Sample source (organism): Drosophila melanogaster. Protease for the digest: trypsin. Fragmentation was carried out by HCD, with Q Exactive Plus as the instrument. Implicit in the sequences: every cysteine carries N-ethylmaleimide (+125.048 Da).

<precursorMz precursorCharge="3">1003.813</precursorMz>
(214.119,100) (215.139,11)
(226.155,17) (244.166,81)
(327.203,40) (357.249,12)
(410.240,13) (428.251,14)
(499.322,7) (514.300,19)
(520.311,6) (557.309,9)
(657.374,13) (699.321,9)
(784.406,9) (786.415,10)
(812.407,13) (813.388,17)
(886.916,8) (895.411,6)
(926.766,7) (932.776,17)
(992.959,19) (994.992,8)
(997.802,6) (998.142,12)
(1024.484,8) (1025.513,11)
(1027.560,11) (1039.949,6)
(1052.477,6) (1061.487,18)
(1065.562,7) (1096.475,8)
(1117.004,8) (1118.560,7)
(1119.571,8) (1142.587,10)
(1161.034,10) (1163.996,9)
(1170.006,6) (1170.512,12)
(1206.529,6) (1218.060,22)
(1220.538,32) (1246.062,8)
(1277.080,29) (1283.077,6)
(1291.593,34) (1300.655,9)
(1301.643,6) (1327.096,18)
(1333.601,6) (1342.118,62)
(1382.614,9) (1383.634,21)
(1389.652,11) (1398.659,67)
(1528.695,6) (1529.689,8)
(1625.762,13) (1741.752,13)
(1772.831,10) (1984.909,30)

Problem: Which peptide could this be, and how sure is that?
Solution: NVLTFNAQHPDFPCSADQLEHYIPK
Match probability: 99%
Alternative assignments: none

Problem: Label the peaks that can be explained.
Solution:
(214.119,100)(b2) (215.139,11)(int LT)
(226.155,17)(y2-H2O) (244.166,81)(y2)
(327.203,40)(b3) (357.249,12)(y3)
(410.240,13)(b4-H2O) (428.251,14)(b4)
(499.322,7)(none) (514.300,19)(none)
(520.311,6)(y4) (557.309,9)(b5-H2O)
(657.374,13)(y5) (699.321,9)(none)
(784.406,9)(none) (786.415,10)(y6)
(812.407,13)(none) (813.388,17)(y13^2)
(886.916,8)(y14^2) (895.411,6)(none)
(926.766,7)(none) (932.776,17)(y23^3)
(992.959,19)(y16^2) (994.992,8)(none)
(997.802,6)(p-H2O^3) (998.142,12)(p-NH3^3)
(1024.484,8)(none) (1025.513,11)(b9)
(1027.560,11)(y8) (1039.949,6)(none)
(1052.477,6)(y17-H2O^2) (1061.487,18)(y17^2)
(1065.562,7)(none) (1096.475,8)(none)
(1117.004,8)(y18-NH3^2) (1118.560,7)(none)
(1119.571,8)(none) (1142.587,10)(y9)
(1161.034,10)(y19^2) (1163.996,9)(none)
(1170.006,6)(none) (1170.512,12)(none)
(1206.529,6)(none) (1218.060,22)(y20^2)
(1220.538,32)(none) (1246.062,8)(none)
(1277.080,29)(none) (1283.077,6)(y21-NH3^2)
(1291.593,34)(y21^2) (1300.655,9)(y11)
(1301.643,6)(none) (1327.096,18)(b22^2)
(1333.601,6)(y22-NH3^2) (1342.118,62)(y22^2)
(1382.614,9)(none) (1383.634,21)(b23^2)
(1389.652,11)(y23-H2O^2) (1398.659,67)(y23^2)
(1528.695,6)(none) (1529.689,8)(none)
(1625.762,13)(y13) (1741.752,13)(none)
(1772.831,10)(y14) (1984.909,30)(y16)